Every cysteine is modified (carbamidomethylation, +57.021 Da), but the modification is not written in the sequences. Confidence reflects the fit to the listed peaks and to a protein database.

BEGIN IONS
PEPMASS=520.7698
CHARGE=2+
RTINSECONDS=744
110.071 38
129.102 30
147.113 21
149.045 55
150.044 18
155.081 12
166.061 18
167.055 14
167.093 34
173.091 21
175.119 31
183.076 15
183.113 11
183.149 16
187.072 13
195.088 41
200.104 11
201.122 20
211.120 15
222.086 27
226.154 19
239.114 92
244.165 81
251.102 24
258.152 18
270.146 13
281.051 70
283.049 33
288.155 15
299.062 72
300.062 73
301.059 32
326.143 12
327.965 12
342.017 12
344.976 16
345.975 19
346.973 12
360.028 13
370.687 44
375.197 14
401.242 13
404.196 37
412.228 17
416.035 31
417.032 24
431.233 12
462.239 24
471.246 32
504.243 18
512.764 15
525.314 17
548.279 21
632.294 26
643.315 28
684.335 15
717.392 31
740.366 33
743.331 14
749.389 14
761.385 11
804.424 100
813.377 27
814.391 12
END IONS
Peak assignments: imm(H) at 110.071, y1-H2O at 129.102, y1 at 147.113, a2 at 173.091, b2-H2O at 183.076, y3 at 412.228, y4 at 525.314
Best match: EADSILHQK, 60%
Observed mass: 1039.525 Da

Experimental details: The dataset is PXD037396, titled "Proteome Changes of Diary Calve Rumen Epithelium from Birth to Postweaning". Sample species: Bos taurus. Enzyme used for proteolysis: trypsin. Peptides were fragmented with HCD and the spectra were recorded on Q Exactive HF.